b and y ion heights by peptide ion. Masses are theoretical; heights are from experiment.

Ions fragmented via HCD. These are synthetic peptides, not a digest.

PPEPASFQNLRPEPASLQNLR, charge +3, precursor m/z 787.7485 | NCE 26
324.155	50	b3
619.320	12	b11++
732.367	12	b13++
1019.545	100	y18++
1084.066	25	y19++
1132.593	25	y20++

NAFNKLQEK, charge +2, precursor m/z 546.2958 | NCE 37
147.113	51	y1
186.087	100	b2
259.153	3	y4++
276.155	39	y2
323.200	2	y5++
333.156	45	b3
380.222	17	y6++
404.214	44	y3
447.199	6	b4
453.756	43	y7++
489.274	38	y8++
517.298	87	y4
575.294	4	b5
645.393	48	y5
688.378	12	b6
759.436	85	y6
816.436	5	b7
906.504	81	y7
977.541	10	y8

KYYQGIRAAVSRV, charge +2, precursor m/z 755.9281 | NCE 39
118.086	7	y1
274.187	14	y2
292.166	48	b2
361.219	38	y3
455.229	31	b3
460.288	17	y4
464.788	10	y9++
526.288	17	b9++
528.817	10	y10++
531.325	24	y5
575.822	10	b10++
583.287	7	b4
602.362	52	y6
610.349	24	y11++
619.338	7	b11++
640.309	7	b5
691.881	24	y12++
697.389	100	b12++
753.393	10	b6
909.494	14	b7
980.531	3	b8
1051.568	7	b9
1150.637	10	b10
1219.691	10	y11
1237.669	17	b11

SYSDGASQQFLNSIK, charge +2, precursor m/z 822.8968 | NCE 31
147.113	33	y1
251.103	70	b2
260.197	13	y2
338.135	13	b3
347.229	33	y3
453.162	7	b4
461.272	59	y4
510.183	7	b5
574.356	41	y5
581.220	4	b6
697.849	4	y13++
721.424	52	y6
849.483	41	y7
924.369	2	b9
977.541	33	y8
1064.573	100	y9
1071.438	4	b10
1135.611	24	y10
1192.632	46	y11
1307.659	30	y12
1394.691	48	y13

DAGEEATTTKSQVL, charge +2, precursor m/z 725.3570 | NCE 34
132.102	11	y1
187.071	100	b2
231.170	22	y2
244.093	47	b3
373.135	28	b4
502.178	14	b5
573.215	9	b6
574.356	19	y5
610.276	2	b12++
674.263	6	b7
675.404	15	y6
775.310	2	b8
776.451	14	y7
876.358	3	b9
877.499	17	y8
948.536	14	y9
1077.579	7	y10
1091.485	7	b11
1219.544	10	b12
1263.643	2	y12

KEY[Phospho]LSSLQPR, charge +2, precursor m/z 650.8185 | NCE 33
175.119	29	y1
258.145	13	b2
272.172	97	y2
400.230	38	y3
501.174	22	b3
513.314	19	y4
600.346	53	y5
614.259	12	b4
687.378	100	y6
701.291	8	b5
800.462	52	y7
901.407	12	b7
1029.465	15	b8
1043.492	58	y8
1172.535	40	y9

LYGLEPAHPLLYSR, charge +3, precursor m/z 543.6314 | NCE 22
277.155	14	b2
334.176	4	b3
374.721	1	y6++
527.296	13	y9++
591.817	8	y10++
648.359	4	y11++
676.870	100	y12++
748.435	3	y6
758.401	17	y13++
1053.584	1	y9